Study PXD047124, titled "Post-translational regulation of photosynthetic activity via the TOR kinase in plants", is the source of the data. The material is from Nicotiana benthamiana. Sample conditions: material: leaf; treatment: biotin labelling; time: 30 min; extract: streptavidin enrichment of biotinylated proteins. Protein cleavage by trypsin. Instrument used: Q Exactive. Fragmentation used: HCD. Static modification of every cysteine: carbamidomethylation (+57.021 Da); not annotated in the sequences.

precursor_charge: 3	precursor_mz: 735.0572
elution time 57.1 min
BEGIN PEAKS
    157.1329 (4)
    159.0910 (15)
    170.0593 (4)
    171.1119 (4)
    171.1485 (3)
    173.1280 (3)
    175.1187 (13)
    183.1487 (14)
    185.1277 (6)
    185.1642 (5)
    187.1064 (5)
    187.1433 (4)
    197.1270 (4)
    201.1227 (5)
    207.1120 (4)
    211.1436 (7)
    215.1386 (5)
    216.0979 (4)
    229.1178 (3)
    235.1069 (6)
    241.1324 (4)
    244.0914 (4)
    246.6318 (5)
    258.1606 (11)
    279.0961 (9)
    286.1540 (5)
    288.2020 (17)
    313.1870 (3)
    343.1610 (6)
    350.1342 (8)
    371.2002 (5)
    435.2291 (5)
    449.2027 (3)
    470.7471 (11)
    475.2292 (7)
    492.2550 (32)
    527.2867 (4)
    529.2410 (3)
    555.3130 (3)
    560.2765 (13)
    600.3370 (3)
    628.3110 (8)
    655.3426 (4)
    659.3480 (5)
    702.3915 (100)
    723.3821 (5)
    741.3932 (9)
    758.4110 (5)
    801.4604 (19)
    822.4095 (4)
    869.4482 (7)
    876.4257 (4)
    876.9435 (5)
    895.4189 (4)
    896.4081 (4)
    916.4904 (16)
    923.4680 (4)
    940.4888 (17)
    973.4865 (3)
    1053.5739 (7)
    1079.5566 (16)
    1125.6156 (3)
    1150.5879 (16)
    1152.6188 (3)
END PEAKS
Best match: WVGGEVIQAIAYDVPIPGYR
Confidence: almost certain, 99%
Close rivals: none
Molecular formula: C104H155N25O28
Calculated monoisotopic mass: 2202.1473 Da
Matched intensity: 74%
Observed mass: 2202.150 Da
What each peak is:
BEGIN PEAKS
    157.1329 (4) internal AI-CO
    159.0910 (15) W immonium
    170.0593 (4) ?
    171.1119 (4) ?
    171.1485 (3) ?
    173.1280 (3) ?
    175.1187 (13) y1
    183.1487 (14) internal PI-CO
    185.1277 (6) internal AI
    185.1642 (5) ?
    187.1064 (5) ?
    187.1433 (4) ?
    197.1270 (4) internal VP
    201.1227 (5) internal EV-CO
    207.1120 (4) internal AY-CO
    211.1436 (7) internal PI
    215.1386 (5) ?
    216.0979 (4) ?
    229.1178 (3) internal EV
    235.1069 (6) internal AY
    241.1324 (4) ?
    244.0914 (4) internal GGE
    246.6318 (5) y4²⁺
    258.1606 (11) a2
    279.0961 (9) internal YD
    286.1540 (5) b2
    288.2020 (17) ?
    313.1870 (3) internal IQA
    343.1610 (6) internal VGGE
    350.1342 (8) internal AYD
    371.2002 (5) ?
    435.2291 (5) ?
    449.2027 (3) internal AYDV
    470.7471 (11) ?
    475.2292 (7) y4-NH3
    492.2550 (32) y4
    527.2867 (4) ?
    529.2410 (3) b5
    555.3130 (3) ?
    560.2765 (13) ?
    600.3370 (3) ?
    628.3110 (8) b6
    655.3426 (4) ?
    659.3480 (5) y12-NH3²⁺
    702.3915 (100) y6
    723.3821 (5) b7-H2O
    741.3932 (9) b7
    758.4110 (5) ?
    801.4604 (19) y7
    822.4095 (4) ?
    869.4482 (7) b8
    876.4257 (4) ?
    876.9435 (5) ?
    895.4189 (4) ?
    896.4081 (4) ?
    916.4904 (16) y8
    923.4680 (4) b9-NH3
    940.4888 (17) b9
    973.4865 (3) ?
    1053.5739 (7) b10
    1079.5566 (16) y9
    1125.6156 (3) ?
    1150.5879 (16) y10
    1152.6188 (3) ?
END PEAKS